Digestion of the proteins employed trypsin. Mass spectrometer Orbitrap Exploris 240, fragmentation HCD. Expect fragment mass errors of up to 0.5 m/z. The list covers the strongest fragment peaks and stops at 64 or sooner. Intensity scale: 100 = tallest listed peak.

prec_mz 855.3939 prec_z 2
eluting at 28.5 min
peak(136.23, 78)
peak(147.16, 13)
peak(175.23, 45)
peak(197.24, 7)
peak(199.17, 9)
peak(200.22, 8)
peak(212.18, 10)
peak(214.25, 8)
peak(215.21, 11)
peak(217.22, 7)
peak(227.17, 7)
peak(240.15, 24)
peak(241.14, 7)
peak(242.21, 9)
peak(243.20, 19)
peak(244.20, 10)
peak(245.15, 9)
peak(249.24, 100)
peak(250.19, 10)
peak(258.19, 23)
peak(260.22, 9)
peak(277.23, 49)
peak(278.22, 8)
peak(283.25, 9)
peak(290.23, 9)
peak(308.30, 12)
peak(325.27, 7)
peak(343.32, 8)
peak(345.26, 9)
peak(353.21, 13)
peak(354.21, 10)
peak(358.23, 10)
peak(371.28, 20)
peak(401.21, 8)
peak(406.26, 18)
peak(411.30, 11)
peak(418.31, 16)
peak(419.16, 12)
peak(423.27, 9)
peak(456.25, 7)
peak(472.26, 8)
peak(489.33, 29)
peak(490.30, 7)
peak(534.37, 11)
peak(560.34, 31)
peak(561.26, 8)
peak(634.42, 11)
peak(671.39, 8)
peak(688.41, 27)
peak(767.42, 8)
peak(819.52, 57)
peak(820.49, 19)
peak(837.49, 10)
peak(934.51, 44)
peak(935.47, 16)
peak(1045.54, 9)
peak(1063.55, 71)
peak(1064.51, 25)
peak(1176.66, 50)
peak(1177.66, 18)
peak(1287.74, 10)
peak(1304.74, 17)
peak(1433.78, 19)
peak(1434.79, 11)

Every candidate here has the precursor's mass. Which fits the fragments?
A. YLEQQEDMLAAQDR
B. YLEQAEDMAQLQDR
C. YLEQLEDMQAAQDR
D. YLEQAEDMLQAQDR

C, that is, YLEQLEDMQAAQDR. Matches (b and y ions) = 11 for A, 9 for B, 15 for C and 10 for D.

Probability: 0.99
Fragment annotation:
175.23  y1
249.24  a2
260.22  b2-NH3
277.23  b2
290.23  y2
401.21  y3-NH3 or y7-H2O^2
406.26  b3
418.31  y3
472.26  y4-NH3
489.33  y4
490.30  y4 isotope
534.37  b4
560.34  y5
561.26  y5 isotope
671.39  y6-NH3
688.41  y6
819.52  y7
820.49  y7 isotope
934.51  y8
935.47  y8 isotope
1045.54  y9-H2O
1063.55  y9
1064.51  y9 isotope
1176.66  y10
1177.66  y10 isotope
1287.74  y11-NH3
1304.74  y11
1433.78  y12
1434.79  y12 isotope